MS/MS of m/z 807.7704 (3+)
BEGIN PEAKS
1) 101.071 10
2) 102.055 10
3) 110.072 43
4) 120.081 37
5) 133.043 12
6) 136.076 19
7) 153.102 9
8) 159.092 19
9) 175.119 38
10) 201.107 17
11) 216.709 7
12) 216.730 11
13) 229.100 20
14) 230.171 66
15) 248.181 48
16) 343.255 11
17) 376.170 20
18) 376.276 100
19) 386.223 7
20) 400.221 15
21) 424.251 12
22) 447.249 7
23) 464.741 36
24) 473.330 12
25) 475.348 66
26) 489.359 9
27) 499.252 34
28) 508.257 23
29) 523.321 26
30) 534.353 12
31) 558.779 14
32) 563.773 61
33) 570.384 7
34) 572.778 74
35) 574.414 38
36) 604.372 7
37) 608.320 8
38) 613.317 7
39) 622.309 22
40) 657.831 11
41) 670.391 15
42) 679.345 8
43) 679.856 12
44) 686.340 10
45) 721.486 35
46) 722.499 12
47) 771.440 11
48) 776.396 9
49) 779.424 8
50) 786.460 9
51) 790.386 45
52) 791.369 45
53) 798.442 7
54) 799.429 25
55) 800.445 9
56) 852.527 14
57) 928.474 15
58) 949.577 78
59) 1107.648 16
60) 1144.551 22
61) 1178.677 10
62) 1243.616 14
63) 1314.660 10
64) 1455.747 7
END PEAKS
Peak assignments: 376.276 y1 +K[TMT6plex], 475.348 y2 +V, 574.414 y3 +V, 721.486 y4 +F, 852.527 y5 +M, 949.577 y6 +P, 1107.648 y8 +GT, 1178.677 y9 +A, 424.251 b2 +[TMT6plex]-GH, 523.321 b3 +V, 670.391 b4 +F, 799.429 b5 +E, 400.221 b5 2+, 928.474 b6 +E, 464.741 b6 2+, 508.257 b7 2+ +S, 1144.551 b8 +Q[Deamidated], 572.778 b8 2+, 1243.616 b9 +V, 622.309 b9 2+, 1314.660 b10 +A, 657.831 b10 2+, 686.340 b11 2+ +G, 499.252 b7-H2O 2+, 563.773 b8-H2O 2+, 776.396 b13-H2O 2+, 771.440 a5, 201.107 internal PM-CO, 229.100 internal PM, 376.170 internal PMF, 102.055 immonium E, 110.072 immonium H, 120.081 immonium F, 230.171 tag ion
Leading candidate: [TMT6plex]-GHVFEESQ[Deamidated]VAGTPMFVVK[TMT6plex] - 0.99
Theoretical neutral mass: 2420.2816 Da
Precursor error: +3.2 ppm
Cleavages seen: 16 of 17
Measured neutral mass: 2420.289 Da

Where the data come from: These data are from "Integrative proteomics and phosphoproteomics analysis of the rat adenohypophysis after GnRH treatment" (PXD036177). The sample comes from Rattus norvegicus. The sample: material: adenohypophysis; multiplexed conditions: negative control and GnRH (gonadorelin) treated. Enzymatic digestion was performed using trypsin. The measurements used Q Exactive HF as the mass spectrometer and HCD for fragmentation.